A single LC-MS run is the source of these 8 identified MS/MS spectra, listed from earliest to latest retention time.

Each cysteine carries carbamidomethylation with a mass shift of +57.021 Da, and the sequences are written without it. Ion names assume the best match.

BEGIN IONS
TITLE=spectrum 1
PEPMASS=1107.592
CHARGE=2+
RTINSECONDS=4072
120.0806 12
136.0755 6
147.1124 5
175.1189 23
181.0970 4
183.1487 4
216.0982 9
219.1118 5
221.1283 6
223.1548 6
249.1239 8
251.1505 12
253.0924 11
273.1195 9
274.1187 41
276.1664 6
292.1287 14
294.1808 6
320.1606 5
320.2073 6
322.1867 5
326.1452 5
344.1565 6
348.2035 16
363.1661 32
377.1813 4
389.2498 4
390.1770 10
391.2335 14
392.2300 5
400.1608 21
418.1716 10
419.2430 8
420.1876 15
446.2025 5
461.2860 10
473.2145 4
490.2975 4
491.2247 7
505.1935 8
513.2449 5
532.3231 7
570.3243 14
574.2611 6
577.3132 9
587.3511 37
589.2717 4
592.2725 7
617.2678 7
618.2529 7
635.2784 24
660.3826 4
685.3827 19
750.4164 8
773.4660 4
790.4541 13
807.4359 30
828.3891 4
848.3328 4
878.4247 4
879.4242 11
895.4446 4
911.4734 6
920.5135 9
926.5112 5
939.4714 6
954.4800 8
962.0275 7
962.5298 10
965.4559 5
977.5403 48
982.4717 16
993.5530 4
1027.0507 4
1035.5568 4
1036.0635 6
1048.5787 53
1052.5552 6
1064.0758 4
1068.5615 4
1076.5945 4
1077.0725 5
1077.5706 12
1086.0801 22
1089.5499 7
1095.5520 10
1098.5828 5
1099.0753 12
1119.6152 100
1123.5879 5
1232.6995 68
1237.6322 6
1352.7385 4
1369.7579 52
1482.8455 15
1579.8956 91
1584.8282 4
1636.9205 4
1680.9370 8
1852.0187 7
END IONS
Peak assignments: 120.0806 imm(F), 136.0755 imm(Y), 175.1189 y1, 216.0982 int(NT), 219.1118 int(FA), 223.1548 int(LH-28), 251.1505 int(LH), 273.1195 int(GNT), 274.1187 b2-18, 276.1664 y2, 292.1287 b2, 322.1867 int(HLA), 344.1565 int(AGNT), 348.2035 int(PLH), 363.1661 b3, 389.2498 y3, 390.1770 int(FAGN), 420.1876 b4, 461.2860 int(PLHL), 490.2975 y4, 532.3231 int(PLHLA), 570.3243 y5-17, 587.3511 y5, 617.2678 b6-18, 618.2529 b6-17, 635.2784 b6, 685.3827 y13^2, 750.4164 y6, 790.4541 y15^2, 807.4359 y7, 828.3891 b8-17, 920.5135 y8, 926.5112 y18^2, 954.4800 a9, 962.0275 y19^2, 962.5298 y19^2 isotope, 965.4559 b9-17, 977.5403 y9, 982.4717 b9, 1027.0507 y20-17^2, 1035.5568 y20^2, 1036.0635 y20^2 isotope, 1048.5787 y10, 1095.5520 b10, 1098.5828 precursor-18^2, 1099.0753 precursor-17^2, 1119.6152 y11, 1232.6995 y12, 1237.6322 b12, 1352.7385 y13-17, 1369.7579 y13, 1482.8455 y14, 1579.8956 y15, 1680.9370 y16, 1852.0187 y18
Assignment: [Carbamyl]-TFAGNTPLHLAAGLGYPTLTR
Assignment confidence: 99%
Calculated mass: 2213.1593 Da
Taxon: Homo sapiens

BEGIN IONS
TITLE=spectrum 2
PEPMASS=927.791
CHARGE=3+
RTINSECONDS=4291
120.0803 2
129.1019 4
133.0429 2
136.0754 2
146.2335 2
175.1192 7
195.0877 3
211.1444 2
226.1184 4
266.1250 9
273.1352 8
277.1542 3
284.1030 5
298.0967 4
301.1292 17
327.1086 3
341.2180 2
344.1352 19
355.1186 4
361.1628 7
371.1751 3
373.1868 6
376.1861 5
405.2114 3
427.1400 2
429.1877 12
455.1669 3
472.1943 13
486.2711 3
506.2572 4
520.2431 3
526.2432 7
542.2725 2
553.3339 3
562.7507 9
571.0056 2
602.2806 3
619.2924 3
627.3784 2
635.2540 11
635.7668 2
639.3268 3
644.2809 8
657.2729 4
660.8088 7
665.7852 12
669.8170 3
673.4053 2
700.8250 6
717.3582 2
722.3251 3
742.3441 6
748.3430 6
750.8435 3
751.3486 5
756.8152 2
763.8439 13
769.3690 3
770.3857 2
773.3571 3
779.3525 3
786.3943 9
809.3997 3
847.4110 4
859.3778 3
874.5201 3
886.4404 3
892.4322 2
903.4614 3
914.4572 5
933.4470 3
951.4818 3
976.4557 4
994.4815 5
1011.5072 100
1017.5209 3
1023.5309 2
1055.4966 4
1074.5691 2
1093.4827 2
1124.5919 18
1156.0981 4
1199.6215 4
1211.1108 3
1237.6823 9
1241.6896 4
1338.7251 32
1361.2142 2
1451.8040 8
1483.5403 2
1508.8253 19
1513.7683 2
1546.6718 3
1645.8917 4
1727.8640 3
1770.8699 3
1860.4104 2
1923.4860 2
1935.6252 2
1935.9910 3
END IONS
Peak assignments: 120.0803 imm(F), 133.0429 imm(C(cam)), 136.0754 imm(Y), 175.1192 y1, 195.0877 int(HG), 211.1444 int(LP), 226.1184 int(PQ), 266.1250 int(HQ), 277.1542 int(YI), 298.0967 int(CH), 344.1352 b2, 355.1186 int(CHG), 373.1868 int(PQF), 405.2114 int(QYI), 427.1400 int(ECH), 429.1877 int(HQY), 455.1669 b3-17, 472.1943 b3, 486.2711 int(LPQF), 506.2572 y8^2, 526.2432 y4, 542.2725 int(HQYI), 635.2540 b4, 639.3268 y5, 657.2729 b10-17^2, 665.7852 b10^2, 722.3251 b11^2, 748.3430 b5, 763.8439 b12-18^2, 769.3690 y6-17, 786.3943 y6, 847.4110 b6, 903.4614 y15^2, 914.4572 y7, 976.4557 b7, 994.4815 y8-17, 1011.5072 y8, 1017.5209 y17^2, 1124.5919 y9, 1211.1108 y20-17^2, 1237.6823 y10, 1338.7251 y11, 1451.8040 y12, 1508.8253 y13, 1645.8917 y14, 1770.8699 b14
Assignment: [Carbamyl]-YHQYIVECHGITLLPQFLGMYR
Assignment confidence: 99%
Calculated mass: 2780.3567 Da
Taxon: Homo sapiens

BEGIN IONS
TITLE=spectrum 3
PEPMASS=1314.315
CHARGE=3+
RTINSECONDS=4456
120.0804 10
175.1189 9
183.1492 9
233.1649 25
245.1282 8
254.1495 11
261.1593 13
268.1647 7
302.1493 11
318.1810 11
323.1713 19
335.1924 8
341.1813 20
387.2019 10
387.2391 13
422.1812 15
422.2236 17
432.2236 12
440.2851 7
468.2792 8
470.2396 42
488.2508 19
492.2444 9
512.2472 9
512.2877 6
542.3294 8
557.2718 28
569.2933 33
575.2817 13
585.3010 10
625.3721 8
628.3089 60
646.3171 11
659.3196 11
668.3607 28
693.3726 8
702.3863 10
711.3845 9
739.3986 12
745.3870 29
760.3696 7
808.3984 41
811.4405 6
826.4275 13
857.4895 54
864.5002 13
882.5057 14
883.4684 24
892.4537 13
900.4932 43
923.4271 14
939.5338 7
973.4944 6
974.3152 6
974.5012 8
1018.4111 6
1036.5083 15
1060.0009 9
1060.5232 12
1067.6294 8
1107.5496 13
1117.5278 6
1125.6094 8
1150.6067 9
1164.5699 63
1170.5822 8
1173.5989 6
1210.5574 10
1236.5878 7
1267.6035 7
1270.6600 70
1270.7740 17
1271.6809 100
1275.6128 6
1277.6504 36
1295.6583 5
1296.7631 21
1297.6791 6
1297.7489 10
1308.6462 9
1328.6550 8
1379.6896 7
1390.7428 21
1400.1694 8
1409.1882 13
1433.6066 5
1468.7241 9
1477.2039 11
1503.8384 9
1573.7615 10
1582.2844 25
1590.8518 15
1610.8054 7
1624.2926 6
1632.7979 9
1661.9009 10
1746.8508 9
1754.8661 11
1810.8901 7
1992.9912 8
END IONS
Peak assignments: 120.0804 imm(F), 175.1189 y1, 233.1649 a2, 261.1593 b2, 318.1810 b3, 422.1812 y3, 432.2236 b4, 512.2472 b5-17, 659.3196 b6-17, 693.3726 int(PFTPLH), 760.3696 b7-17, 808.3984 y7, 923.4271 y8, 1036.5083 y9, 1060.0009 b19^2, 1107.5496 y10, 1164.5699 y11, 1210.5574 b22-17^2, 1236.5878 y23^2, 1267.6035 b11-17, 1275.6128 b23^2, 1277.6504 y12, 1328.6550 y25^2, 1379.6896 b25-18^2, 1390.7428 y13, 1400.1694 y26-17^2, 1468.7241 b13, 1477.2039 y27^2, 1503.8384 y14, 1573.7615 y29-17^2, 1582.2844 y29^2, 1590.8518 y15, 1624.2926 y30-17^2, 1632.7979 y30^2, 1661.9009 y16, 1754.8661 y32^2, 1810.8901 b16, 1992.9912 y19
Assignment: FIGNPFTPLHCAIINDHGNCASLLLGAIDSSIVSCR selected as M+1
Assignment confidence: 90%
Calculated mass: 3938.9230 Da
Taxon: Homo sapiens

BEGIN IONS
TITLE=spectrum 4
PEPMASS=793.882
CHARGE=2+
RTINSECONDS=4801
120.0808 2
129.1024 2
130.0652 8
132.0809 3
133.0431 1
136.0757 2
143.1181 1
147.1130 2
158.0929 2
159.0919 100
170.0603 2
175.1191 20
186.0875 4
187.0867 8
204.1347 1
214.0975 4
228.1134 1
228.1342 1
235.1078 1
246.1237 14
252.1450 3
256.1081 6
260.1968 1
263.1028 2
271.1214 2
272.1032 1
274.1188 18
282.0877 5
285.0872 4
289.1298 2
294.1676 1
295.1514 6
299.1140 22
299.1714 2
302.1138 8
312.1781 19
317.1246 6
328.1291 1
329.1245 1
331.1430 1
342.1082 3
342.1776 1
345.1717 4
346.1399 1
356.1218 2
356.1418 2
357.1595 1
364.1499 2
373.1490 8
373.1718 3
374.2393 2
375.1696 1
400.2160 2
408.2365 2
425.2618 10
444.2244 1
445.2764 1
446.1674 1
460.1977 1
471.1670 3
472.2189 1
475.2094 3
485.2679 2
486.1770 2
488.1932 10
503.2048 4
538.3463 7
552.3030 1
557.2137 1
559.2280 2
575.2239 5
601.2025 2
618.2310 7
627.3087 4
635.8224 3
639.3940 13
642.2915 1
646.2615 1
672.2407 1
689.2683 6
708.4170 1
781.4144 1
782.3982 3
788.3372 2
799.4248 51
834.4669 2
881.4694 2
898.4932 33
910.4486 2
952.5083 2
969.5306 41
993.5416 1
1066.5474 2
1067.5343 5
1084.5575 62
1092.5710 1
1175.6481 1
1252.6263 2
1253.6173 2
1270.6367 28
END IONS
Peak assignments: 133.0431 imm(C(cam)), 158.0929 y1-17, 159.0919 imm(W), 175.1191 y1, 274.1188 int(WD-28), 289.1298 a2, 294.1676 y2-18, 295.1514 y2-17, 299.1140 b2-18, 302.1138 int(WD), 312.1781 y2, 317.1246 b2, 331.1430 int(AVC), 357.1595 int(CTL-18), 373.1490 int(WDA), 375.1696 int(CTL), 400.2160 y6^2, 408.2365 y3-17, 425.2618 y3, 446.1674 int(DAVC), 472.2189 int(WDAV), 475.2094 a3, 485.2679 y8^2, 488.1932 int(WWD), 503.2048 b3, 538.3463 y4, 559.2280 int(WWDA), 618.2310 b4, 627.3087 y10-17^2, 635.8224 y10^2, 639.3940 y5, 689.2683 b5, 781.4144 y6-18, 782.3982 y6-17, 788.3372 b6, 799.4248 y6, 881.4694 y7-17, 898.4932 y7, 952.5083 y8-17, 969.5306 y8, 1066.5474 y9-18, 1067.5343 y9-17, 1084.5575 y9, 1252.6263 y10-18, 1253.6173 y10-17, 1270.6367 y10
Assignment: [Carbamyl]-SWWDAVCTLIHR
Assignment confidence: 99%
Calculated mass: 1585.7460 Da

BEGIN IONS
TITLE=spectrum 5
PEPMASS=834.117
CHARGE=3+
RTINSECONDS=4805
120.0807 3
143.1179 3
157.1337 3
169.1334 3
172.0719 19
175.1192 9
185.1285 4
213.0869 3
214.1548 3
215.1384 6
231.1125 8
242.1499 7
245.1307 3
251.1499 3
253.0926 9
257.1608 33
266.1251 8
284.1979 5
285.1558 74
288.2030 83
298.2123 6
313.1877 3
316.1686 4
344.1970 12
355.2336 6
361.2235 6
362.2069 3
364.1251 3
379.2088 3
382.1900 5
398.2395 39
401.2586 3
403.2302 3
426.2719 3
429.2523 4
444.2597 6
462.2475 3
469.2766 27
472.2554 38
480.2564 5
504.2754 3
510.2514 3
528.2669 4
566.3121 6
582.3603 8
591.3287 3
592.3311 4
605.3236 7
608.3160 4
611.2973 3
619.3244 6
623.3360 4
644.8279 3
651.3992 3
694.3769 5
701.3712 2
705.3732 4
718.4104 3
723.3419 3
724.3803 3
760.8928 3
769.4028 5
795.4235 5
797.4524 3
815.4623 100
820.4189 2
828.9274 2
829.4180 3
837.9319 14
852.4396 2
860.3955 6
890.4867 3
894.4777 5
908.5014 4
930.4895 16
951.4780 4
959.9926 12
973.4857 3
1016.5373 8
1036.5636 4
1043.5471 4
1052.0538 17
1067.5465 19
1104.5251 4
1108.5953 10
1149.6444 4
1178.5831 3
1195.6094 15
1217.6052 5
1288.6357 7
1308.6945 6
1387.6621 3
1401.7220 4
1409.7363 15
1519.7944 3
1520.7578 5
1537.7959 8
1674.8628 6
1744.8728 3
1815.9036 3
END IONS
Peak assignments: 157.1337 int(LA-28), 172.0719 b2, 175.1192 y1, 185.1285 int(LA), 213.0869 int(DP), 214.1548 int(IQ-28), 215.1384 int(TI), 242.1499 int(IQ), 245.1307 int(LM), 251.1499 int(LH), 253.0926 int(HD), 257.1608 a3, 266.1251 int(HQ), 284.1979 int(GLL), 285.1558 b3, 288.2030 y2, 298.2123 int(LLA), 316.1686 int(ALM), 355.2336 int(GLLA), 379.2088 int(LHQ), 382.1900 int(MLH), 398.2395 b4, 403.2302 y3, 429.2523 int(LALM), 469.2766 b5, 480.2564 int(LHQT), 504.2754 y4, 510.2514 int(MLHQ), 528.2669 int(PLTTD), 582.3603 b6, 605.3236 y5, 705.3732 y12^2, 718.4104 y6, 760.8928 y13-17^2, 769.4028 y13^2, 797.4524 y7-18, 815.4623 y7, 828.9274 y14-18^2, 829.4180 y14-17^2, 837.9319 y14^2, 894.4777 y15^2, 930.4895 y8, 951.4780 y16-17^2, 959.9926 y16^2, 1016.5373 y17^2, 1043.5471 y18-17^2, 1052.0538 y18^2, 1067.5465 y9, 1108.5953 y19^2, 1178.5831 y10-17, 1195.6094 y10, 1308.6945 y11, 1409.7363 y12, 1519.7944 y13-18, 1520.7578 y13-17, 1537.7959 y13, 1674.8628 y14
Assignment: [Carbamyl]-AGLLALMLHQTIQHDPLTTDLR
Assignment confidence: 99%
Calculated mass: 2499.3268 Da
Taxon: Homo sapiens

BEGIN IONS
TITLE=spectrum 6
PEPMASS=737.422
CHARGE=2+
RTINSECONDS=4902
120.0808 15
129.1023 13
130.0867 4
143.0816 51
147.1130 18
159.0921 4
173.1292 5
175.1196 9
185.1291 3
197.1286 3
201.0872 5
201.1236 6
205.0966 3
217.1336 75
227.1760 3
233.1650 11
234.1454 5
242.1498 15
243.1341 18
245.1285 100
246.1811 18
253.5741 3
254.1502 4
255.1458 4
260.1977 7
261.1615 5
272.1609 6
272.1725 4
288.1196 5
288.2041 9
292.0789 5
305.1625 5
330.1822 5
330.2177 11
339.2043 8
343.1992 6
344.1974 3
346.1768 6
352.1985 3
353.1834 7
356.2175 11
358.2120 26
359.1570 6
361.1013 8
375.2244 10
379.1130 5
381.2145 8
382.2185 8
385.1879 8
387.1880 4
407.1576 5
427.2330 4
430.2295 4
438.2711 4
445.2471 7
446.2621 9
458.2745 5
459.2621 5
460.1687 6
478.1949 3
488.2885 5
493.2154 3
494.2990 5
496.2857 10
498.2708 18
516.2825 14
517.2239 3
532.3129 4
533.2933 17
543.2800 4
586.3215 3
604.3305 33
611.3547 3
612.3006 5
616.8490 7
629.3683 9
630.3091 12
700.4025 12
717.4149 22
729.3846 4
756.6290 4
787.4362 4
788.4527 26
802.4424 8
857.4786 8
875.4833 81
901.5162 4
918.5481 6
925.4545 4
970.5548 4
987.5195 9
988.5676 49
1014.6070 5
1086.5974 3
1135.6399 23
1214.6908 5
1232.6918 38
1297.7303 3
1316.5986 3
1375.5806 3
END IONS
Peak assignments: 120.0808 imm(F), 129.1023 y1-18, 130.0867 y1-17, 143.0816 b1, 147.1130 y1, 173.1292 int(IS-28), 185.1291 int(AI), 197.1286 int(VP), 201.0872 int(AE), 201.1236 int(IS), 217.1336 int(PF-28), 233.1650 int(FI-28), 242.1498 b2, 245.1285 int(PF), 246.1811 y2, 254.1502 int(ISA-18), 261.1615 int(FI), 272.1609 int(ISA), 288.1196 int(SAE), 339.2043 b3, 343.1992 int(SAIA), 344.1974 int(VPF), 358.2120 int(PFI), 359.1570 int(ASAE), 375.2244 y3, 387.1880 int(SAEV), 445.2471 int(PFIS), 446.2621 y4, 516.2825 int(PFISA), 533.2933 y5, 586.3215 y6-18, 604.3305 y6, 616.8490 y12^2, 629.3683 int(PFISAI), 717.4149 y7, 788.4527 y8, 857.4786 y9-18, 875.4833 y9, 970.5548 y10-18, 988.5676 y10, 1135.6399 y11, 1232.6918 y12
Assignment: [Carbamyl]-VVPFISAIASAEVK
Assignment confidence: 99%
Calculated mass: 1472.8239 Da
Taxon: Homo sapiens

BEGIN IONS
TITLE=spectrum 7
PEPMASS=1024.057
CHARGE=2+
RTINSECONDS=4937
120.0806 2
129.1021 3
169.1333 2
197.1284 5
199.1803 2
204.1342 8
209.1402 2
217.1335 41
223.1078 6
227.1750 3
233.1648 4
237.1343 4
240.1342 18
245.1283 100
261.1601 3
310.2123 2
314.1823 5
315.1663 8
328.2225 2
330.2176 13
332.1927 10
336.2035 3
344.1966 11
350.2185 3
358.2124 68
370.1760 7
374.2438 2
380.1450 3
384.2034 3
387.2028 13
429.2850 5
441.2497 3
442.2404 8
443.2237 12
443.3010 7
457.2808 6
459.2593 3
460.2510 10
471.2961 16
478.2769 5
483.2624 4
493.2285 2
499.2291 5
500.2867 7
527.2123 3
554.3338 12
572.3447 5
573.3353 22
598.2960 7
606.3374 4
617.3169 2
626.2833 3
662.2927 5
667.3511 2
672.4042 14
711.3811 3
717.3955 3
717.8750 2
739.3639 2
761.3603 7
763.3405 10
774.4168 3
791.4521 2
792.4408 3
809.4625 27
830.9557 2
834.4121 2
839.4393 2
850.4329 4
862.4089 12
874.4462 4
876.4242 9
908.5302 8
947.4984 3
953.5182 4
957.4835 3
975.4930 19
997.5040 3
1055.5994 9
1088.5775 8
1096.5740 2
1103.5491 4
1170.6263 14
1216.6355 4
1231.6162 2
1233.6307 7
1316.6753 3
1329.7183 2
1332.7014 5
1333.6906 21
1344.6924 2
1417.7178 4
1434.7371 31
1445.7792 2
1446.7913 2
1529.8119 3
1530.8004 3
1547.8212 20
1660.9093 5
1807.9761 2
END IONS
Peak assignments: 120.0806 imm(F), 129.1021 y1-18, 204.1342 y2, 240.1342 b2, 310.2123 int(ILT-18), 314.1823 y3-18, 315.1663 y3-17, 328.2225 int(ILT), 332.1927 y3, 336.2035 int(VHV), 350.2185 int(HVI), 358.2124 int(PFI), 374.2438 int(FIL), 380.1450 int(TYD), 384.2034 int(FVH), 387.2028 b3, 442.2404 y4-18, 443.2237 y4-17, 460.2510 y4, 471.2961 int(PFIL), 478.2769 int(HVIQ), 493.2285 int(LTYD), 499.2291 int(DFVH), 500.2867 b4, 527.2123 int(TYDF), 572.3447 int(PFILT), 573.3353 y5, 667.3511 y11^2, 672.4042 y6, 717.8750 y12^2, 774.4168 y13^2, 792.4408 y7-17, 809.4625 y7, 830.9557 y14^2, 908.5302 y8, 1055.5994 y9, 1170.6263 y10, 1333.6906 y11, 1417.7178 y12-17, 1434.7371 y12, 1529.8119 y13-18, 1530.8004 y13-17, 1547.8212 y13, 1660.9093 y14, 1807.9761 y15
Assignment: [Carbamyl]-VPFILTYDFVHVIQQGK
Assignment confidence: 99%
Calculated mass: 2046.0938 Da
Taxon: Homo sapiens

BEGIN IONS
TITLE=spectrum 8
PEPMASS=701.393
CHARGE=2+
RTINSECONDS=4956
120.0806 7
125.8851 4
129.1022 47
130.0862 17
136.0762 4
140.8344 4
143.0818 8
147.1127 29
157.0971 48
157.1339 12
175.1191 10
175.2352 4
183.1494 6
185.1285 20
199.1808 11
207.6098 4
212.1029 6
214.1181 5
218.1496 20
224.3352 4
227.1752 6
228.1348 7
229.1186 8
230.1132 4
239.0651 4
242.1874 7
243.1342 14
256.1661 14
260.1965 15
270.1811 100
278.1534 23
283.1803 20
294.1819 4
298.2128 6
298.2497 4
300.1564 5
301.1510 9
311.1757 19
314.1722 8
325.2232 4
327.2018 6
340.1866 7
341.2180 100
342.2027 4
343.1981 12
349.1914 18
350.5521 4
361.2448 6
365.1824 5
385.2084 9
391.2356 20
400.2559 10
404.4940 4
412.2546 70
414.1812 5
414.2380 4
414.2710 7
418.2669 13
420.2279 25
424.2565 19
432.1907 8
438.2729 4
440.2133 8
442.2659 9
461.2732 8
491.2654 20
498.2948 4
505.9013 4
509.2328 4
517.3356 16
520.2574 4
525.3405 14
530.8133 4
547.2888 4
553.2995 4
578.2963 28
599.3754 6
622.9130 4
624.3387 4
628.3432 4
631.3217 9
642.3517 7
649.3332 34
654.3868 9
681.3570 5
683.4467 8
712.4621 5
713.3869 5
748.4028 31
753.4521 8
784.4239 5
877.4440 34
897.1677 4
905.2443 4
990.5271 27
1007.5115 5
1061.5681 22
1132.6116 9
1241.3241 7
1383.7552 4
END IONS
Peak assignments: 129.1022 a1, 130.0862 y1-17, 143.0818 int(AA), 147.1127 y1, 157.0971 b1, 157.1339 int(LA-28), 185.1285 int(LA), 212.1029 int(ASA-18), 218.1496 y2, 229.1186 int(EV), 230.1132 int(ASA), 242.1874 a2, 243.1342 int(LE), 256.1661 int(LAA), 270.1811 b2, 300.1564 int(EVA), 301.1510 int(ASAA), 314.1722 int(ALE), 341.2180 b3, 342.2027 int(LEV), 349.1914 y3, 385.2084 int(AALE), 412.2546 b4, 420.2279 y4, 491.2654 y5, 525.3405 b5, 578.2963 y6, 631.3217 y7-18, 649.3332 y7, 654.3868 b6, 748.4028 y8, 753.4521 b7, 877.4440 y9, 990.5271 y10, 1061.5681 y11, 1132.6116 y12
Assignment: [Carbamyl]-LLAALEVASAAMAK
Assignment confidence: 99%
Calculated mass: 1400.7697 Da
Taxon: Homo sapiens

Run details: This sample is of Homo sapiens origin. The sample: clinical group: histologically normal; time: adult; material: CD4+ T cells; extract: basic reversed-phase peptide fractionation; method: basic reversed-phase fractionation, LTQ Orbitrap Elite; fraction: 03. Proteolytic enzyme: trypsin. Which fragmentation method? HCD.